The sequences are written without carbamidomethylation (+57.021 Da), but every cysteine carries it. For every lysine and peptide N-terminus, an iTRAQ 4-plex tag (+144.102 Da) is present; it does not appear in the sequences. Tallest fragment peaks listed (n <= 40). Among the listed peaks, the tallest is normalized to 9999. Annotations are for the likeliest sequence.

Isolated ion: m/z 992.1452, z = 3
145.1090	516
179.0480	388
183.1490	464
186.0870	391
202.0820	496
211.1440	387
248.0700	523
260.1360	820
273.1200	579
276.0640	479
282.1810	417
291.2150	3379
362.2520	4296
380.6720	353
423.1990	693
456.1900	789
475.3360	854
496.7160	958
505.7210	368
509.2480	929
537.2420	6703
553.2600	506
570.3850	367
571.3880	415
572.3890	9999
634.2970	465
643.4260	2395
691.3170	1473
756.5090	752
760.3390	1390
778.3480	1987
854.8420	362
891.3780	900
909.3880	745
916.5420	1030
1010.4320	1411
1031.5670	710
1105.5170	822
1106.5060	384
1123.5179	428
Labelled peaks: 572.3890 (y4); 537.2420 (b3); 362.2520 (y2); 291.2150 (y1); 643.4260 (y5); 778.3480 (b6); 691.3170 (b5); 1010.4320 (b8); 760.3390 (b6-H2O); 916.5420 (y7); 509.2480 (a3); 891.3780 (b7-H2O); 475.3360 (y3); 1105.5170 (b9-H2O); 260.1360 (b1); 756.5090 (y6); 909.3880 (b7); 1031.5670 (y8); 423.1990 (b2); 273.1200 (internal SNA); 248.0700 (internal SC); 145.1090 (cleaved tag); 202.0820 (internal SN); 276.0640 (internal N[Deamidated]C); 634.2970 (b4); 183.1490 (internal PL-CO); 1123.5179 (b9); 282.1810 (internal LAP); 186.0870 (internal NA); 211.1440 (internal PL)
Ranked matches:
- DYNPGSMTIVSNASCTTN[Deamidated]CLAPLAK [95%]
Elemental formula: C119[13C]6H204N32[15N]2O43S3; Bonds covered: 17 of 24; Protein match: Glyceraldehyde-3-phosphate dehydrogenase, testis-specific (Gapdhs, Q64467); Taxon: Mus musculus; Neutral mass: 2973.414 Da; Order taken from the database: V10-T17

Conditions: The specimen is from Mus musculus. Sample conditions: material: sperm; itraq mix: Cmtm4 knockout and wild type. The protease here was trypsin. Source instrument: Q Exactive.